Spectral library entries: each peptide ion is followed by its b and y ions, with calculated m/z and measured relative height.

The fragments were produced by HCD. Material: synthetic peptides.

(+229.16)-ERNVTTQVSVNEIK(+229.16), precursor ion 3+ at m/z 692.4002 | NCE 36
258.161; 3.0 [b2^2+]
315.182; 5.0 [b3^2+]
359.213; 3.0 [b1]
364.716; 2.0 [b4^2+]
376.276; 85.0 [y1]
415.240; 3.0 [b5^2+]
416.260; 1.0 [y5^2+]
465.764; 11.0 [b6^2+]
489.360; 62.0 [y2]
515.314; 2.0 [b2]
529.793; 100.0 [b7^2+]
579.327; 51.0 [b8^2+]
618.402; 35.0 [y3]
622.843; 79.0 [b9^2+]
672.378; 21.0 [b10^2+]
729.399; 24.0 [b11^2+]
732.445; 88.0 [y4]
780.943; 4.0 [y12^2+]
793.920; 19.0 [b12^2+]
829.473; 4.0 [b5]
831.514; 25.0 [y5]
850.462; 5.0 [b13^2+]
858.994; 2.0 [y13^2+]
918.546; 52.0 [y6]
930.521; 9.0 [b6]
1017.614; 13.0 [y7]
1058.579; 24.0 [b7]
1145.673; 3.0 [y8]
1157.648; 9.0 [b8]
1244.680; 12.0 [b9]
1246.720; 4.0 [y9]
1343.748; 6.0 [b10]
1586.834; 3.0 [b12]

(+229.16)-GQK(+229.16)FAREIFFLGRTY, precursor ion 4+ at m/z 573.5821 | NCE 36
182.081; 46.1 [y1]
283.129; 46.1 [y2]
287.192; 7.7 [b1]
382.910; 53.9 [b6^3+]
386.758; 46.1 [b3^2+]
425.924; 46.1 [b7^3+]
460.292; 61.5 [b4^2+]
463.619; 30.8 [b8^3+]
495.810; 46.1 [b5^2+]
496.251; 53.9 [y4]
512.641; 38.5 [b9^3+]
561.664; 76.9 [b10^3+]
599.359; 38.5 [b11^3+]
609.336; 84.6 [y5]
618.366; 69.2 [b12^3+]
626.359; 15.4 [y13^3+]
694.924; 7.7 [b8^2+]
756.404; 100.0 [y6]
768.459; 15.4 [b9^2+]
841.993; 23.1 [b10^2+]
903.472; 53.9 [y7]
1016.556; 23.1 [y8]

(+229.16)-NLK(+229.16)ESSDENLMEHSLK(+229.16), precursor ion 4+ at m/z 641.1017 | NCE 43
344.213; 9.0 [b1]
357.229; 6.0 [y4^2+]
376.276; 72.0 [y1]
407.781; 8.0 [b3^2+]
457.297; 7.0 [b2]
472.302; 15.0 [b4^2+]
489.360; 34.0 [y2]
515.818; 8.0 [b5^2+]
559.335; 6.0 [b6^2+]
576.392; 59.0 [y3]
616.848; 69.0 [b7^2+]
681.369; 44.0 [b8^2+]
713.451; 14.0 [y4]
738.391; 100.0 [b9^2+]
794.933; 15.0 [b10^2+]
842.493; 7.0 [y5]
924.974; 3.0 [b12^2+]
973.534; 4.0 [y6]

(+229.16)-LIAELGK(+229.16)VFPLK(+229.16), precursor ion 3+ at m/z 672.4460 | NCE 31
293.710; 2.0 [y3^2+]
343.254; 37.0 [b1]
376.276; 21.0 [y1]
456.338; 25.0 [b2]
489.360; 4.0 [y2]
527.375; 8.0 [b3]
586.413; 80.0 [y3]
592.394; 50.0 [b7^2+]
595.407; 6.0 [y6^2+]
623.918; 20.0 [y7^2+]
641.929; 79.0 [b8^2+]
656.418; 22.0 [b4]
680.460; 31.0 [y8^2+]
715.463; 100.0 [b9^2+]
733.481; 52.0 [y4]
744.981; 17.0 [y9^2+]
769.502; 13.0 [b5]
780.500; 44.0 [y10^2+]
820.531; 9.0 [b11^2+]
826.524; 4.0 [b6]
832.549; 17.0 [y5]
837.042; 56.0 [y11^2+]
1429.918; 3.0 [b9]

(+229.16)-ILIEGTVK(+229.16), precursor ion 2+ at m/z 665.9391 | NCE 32
343.254; 100.0 [b1]
376.276; 53.0 [y1]
456.338; 84.0 [b2]
475.344; 19.0 [y2]
569.422; 47.0 [b3]
576.392; 12.0 [y3]
633.413; 67.0 [y4]
698.465; 45.0 [b4]
755.486; 10.0 [b5]
762.456; 67.0 [y5]
856.534; 18.0 [b6]
875.540; 63.0 [y6]
955.603; 16.0 [b7]
988.624; 97.0 [y7]

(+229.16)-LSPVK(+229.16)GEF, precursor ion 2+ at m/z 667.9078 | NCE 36
166.086; 3.0 [y1]
343.254; 69.0 [b1]
430.286; 64.0 [b2]
453.268; 5.0 [y6^2+]
492.336; 26.0 [b5^2+]
496.784; 1.0 [y7^2+]
520.847; 14.0 [b6^2+]
527.339; 3.0 [b3]
585.368; 52.0 [b7^2+]
626.407; 24.0 [b4]
709.408; 43.0 [y4]
808.477; 10.0 [y5]
905.529; 100.0 [y6]
992.561; 99.0 [y7]

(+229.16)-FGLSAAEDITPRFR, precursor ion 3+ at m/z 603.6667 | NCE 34
175.119; 19.0 [y1]
288.174; 13.0 [y4^2+]
322.187; 5.0 [y2]
338.698; 8.0 [y5^2+]
377.239; 10.0 [b1]
395.240; 100.0 [y6^2+]
434.260; 9.0 [b2]
452.754; 27.0 [y7^2+]
478.288; 1.0 [y3]
517.275; 3.0 [y8^2+]
547.344; 14.0 [b3]
552.793; 3.0 [y9^2+]
575.341; 17.0 [y4]
588.312; 2.0 [y10^2+]
631.828; 4.0 [y11^2+]
634.376; 23.0 [b4]
676.389; 8.0 [y5]
705.413; 26.0 [b5]
716.881; 10.0 [y13^2+]
744.406; 4.0 [b12^2+]
776.450; 18.0 [b6]
789.473; 5.0 [y6]
817.941; 6.0 [b13^2+]
904.500; 2.0 [y7]
905.493; 13.0 [b7]
1020.520; 35.0 [b8]
1033.542; 1.0 [y8]

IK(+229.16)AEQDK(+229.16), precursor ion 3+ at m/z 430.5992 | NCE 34
236.178; 5.0 [b2^2+]
246.155; 5.0 [y2^2+]
271.697; 9.0 [b3^2+]
310.184; 8.0 [y3^2+]
376.276; 79.0 [y1]
471.349; 90.0 [b2]
491.303; 100.0 [y2]
542.386; 54.0 [b3]
588.853; 32.0 [y6^2+]
619.361; 74.0 [y3]
671.429; 26.0 [b4]
748.404; 8.0 [y4]
819.441; 6.0 [y5]

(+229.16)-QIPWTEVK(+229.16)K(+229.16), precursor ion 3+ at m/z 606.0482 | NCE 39
358.229; 100.0 [b1]
367.270; 4.0 [y2^2+]
376.276; 16.0 [y1]
416.805; 16.0 [y3^2+]
471.313; 62.0 [b2]
481.326; 6.0 [y4^2+]
531.850; 12.0 [y5^2+]
568.366; 1.0 [b3]
624.889; 9.0 [y6^2+]
673.416; 98.0 [y7^2+]
720.934; 4.0 [b8^2+]
729.958; 18.0 [y8^2+]
733.534; 7.0 [y2]
754.445; 3.0 [b4]
832.602; 3.0 [y3]
855.493; 2.0 [b5]
961.645; 3.0 [y4]
984.535; 3.0 [b6]
1062.692; 5.0 [y5]
1083.604; 1.0 [b7]
1248.772; 2.0 [y6]
1345.824; 5.0 [y7]

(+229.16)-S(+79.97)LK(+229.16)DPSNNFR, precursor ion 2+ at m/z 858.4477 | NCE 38
175.119; 9.0 [y1]
322.187; 3.0 [y2]
397.169; 1.0 [b1]
436.230; 2.0 [y3]
550.273; 1.0 [y4]
660.367; 3.0 [y9^2+]
734.358; 100.0 [y6]

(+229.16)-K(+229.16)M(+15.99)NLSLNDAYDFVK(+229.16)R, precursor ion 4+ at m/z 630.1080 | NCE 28
389.760; 100.0 [y4^2+]
564.324; 50.0 [y7^2+]
695.892; 25.0 [b8^2+]
870.456; 12.5 [b11^2+]

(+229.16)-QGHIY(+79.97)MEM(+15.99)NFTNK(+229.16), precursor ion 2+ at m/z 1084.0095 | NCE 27
358.229; 95.0 [b1]
376.276; 73.0 [y1]
415.250; 58.0 [b2]
490.319; 59.0 [y2]
552.309; 91.0 [b3]
591.366; 51.0 [y3]
665.393; 100.0 [b4]
738.435; 34.0 [y4]
852.478; 31.0 [y5]
876.888; 9.0 [y11^2+]
905.399; 36.0 [y12^2+]
908.423; 29.0 [b5]
999.513; 16.0 [y6]
1039.463; 13.0 [b6]
1168.506; 19.0 [b7]
1259.596; 11.0 [y8]
1315.541; 7.0 [b8]
1502.626; 9.0 [y9]

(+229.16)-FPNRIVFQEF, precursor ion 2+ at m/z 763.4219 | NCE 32
166.086; 11.0 [y1]
295.129; 3.0 [y2]
377.239; 62.0 [b1]
423.187; 5.0 [y3]
429.263; 5.0 [b5^2+]
478.798; 13.0 [b6^2+]
552.332; 13.0 [b7^2+]
570.256; 3.0 [y4]
588.334; 2.0 [b3]
616.361; 38.0 [b8^2+]
680.882; 65.0 [b9^2+]
744.435; 5.0 [b4]
857.519; 4.0 [b5]
938.509; 3.0 [y7]
956.588; 10.0 [b6]
1052.552; 2.0 [y8]
1103.656; 12.0 [b7]
1149.605; 100.0 [y9]
1231.715; 9.0 [b8]
1360.757; 2.0 [b9]

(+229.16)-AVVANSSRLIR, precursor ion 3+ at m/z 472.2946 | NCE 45
175.119; 74.0 [y1]
279.198; 1.0 [y4^2+]
288.203; 11.0 [y2]
301.207; 52.0 [b1]
322.714; 2.0 [y5^2+]
366.230; 2.0 [y6^2+]
400.276; 100.0 [b2]
401.287; 32.0 [y3]
423.251; 1.0 [y7^2+]
458.770; 4.0 [y8^2+]
499.344; 51.0 [b3]
507.798; 12.0 [b8^2+]
508.304; 12.0 [y9^2+]
557.838; 4.0 [y10^2+]
564.340; 2.0 [b9^2+]
570.381; 21.0 [b4]
644.420; 1.0 [y5]
684.424; 5.0 [b5]
731.452; 1.0 [y6]
845.495; 1.0 [y7]
858.488; 3.0 [b7]
916.532; 3.0 [y8]
1015.601; 1.0 [y9]